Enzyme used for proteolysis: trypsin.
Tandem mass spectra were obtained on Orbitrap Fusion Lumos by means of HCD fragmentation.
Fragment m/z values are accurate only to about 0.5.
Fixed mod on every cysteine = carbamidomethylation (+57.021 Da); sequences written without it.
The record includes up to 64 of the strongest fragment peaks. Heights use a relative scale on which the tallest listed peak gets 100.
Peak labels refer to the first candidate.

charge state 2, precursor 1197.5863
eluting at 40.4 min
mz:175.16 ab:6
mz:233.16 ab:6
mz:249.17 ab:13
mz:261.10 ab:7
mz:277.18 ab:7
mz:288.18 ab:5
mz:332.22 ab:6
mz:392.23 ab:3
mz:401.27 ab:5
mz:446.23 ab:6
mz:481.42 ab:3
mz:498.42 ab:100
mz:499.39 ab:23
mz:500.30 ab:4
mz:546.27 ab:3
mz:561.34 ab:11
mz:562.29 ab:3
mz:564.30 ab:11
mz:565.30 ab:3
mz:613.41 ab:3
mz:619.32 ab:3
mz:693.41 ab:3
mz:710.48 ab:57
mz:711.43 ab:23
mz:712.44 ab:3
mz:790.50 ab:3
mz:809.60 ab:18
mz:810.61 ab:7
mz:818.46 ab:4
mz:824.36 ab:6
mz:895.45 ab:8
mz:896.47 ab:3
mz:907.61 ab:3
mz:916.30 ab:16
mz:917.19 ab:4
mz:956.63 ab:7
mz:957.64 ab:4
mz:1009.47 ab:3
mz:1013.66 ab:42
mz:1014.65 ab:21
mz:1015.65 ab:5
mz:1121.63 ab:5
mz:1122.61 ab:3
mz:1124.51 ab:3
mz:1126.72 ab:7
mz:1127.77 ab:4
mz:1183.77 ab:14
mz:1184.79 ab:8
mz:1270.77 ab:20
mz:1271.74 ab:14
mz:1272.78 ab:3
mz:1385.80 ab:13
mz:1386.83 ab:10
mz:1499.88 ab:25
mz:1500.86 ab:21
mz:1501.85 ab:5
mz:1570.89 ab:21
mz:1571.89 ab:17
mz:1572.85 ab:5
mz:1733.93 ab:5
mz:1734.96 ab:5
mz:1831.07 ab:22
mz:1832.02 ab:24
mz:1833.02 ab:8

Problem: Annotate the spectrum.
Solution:
ion	m/z
y1+	175.16
y2+	288.18
y3+	401.27
y4+	498.42
y5+	613.41
y6+	710.48
y7+	809.60
y8+	956.63
y9+	1013.66
y10+	1126.72
y11+	1183.77
y12+	1270.77
y13+	1385.80
y14+	1499.88
y15+	1570.89
y16+	1733.93
y17+	1831.07
y17++	916.30
b2+	277.18
b3+	392.23
b5+	564.30
b7+	824.36
b8+	895.45
b9+	1009.47
b10+	1124.51
y4-NH3+	481.42
b5-H2O+	546.27
a2+	249.17
y4+ iso1	499.39
b5+ iso1	565.30
y6+ iso1	711.43
y7+ iso1	810.61
b8+ iso1	896.47
y8+ iso1	957.64
y9+ iso1	1014.65
y10+ iso1	1127.77
y11+ iso1	1184.79
y12+ iso1	1271.74
y13+ iso1	1386.83
y14+ iso1	1500.86
y15+ iso1	1571.89
y16+ iso1	1734.96
y17+ iso1	1832.02

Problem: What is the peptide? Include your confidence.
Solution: YLDGDPYANDSGIGFVPDPIIR (99%)

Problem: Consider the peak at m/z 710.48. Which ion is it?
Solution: The ion observed at m/z 710.48 is y6+. It represents the last 6 residues (PDPIIR), charge 1+.

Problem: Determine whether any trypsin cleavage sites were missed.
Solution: None.

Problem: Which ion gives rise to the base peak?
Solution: Ion y4+ is the peak at m/z 498.42: the last 4 residues (PIIR), charge 1+.

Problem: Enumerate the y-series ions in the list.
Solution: y1, y2, y3, y4, y5, y6, y7, y8, y9, y10, y11, y12, y13, y14, y15, y16 and y17.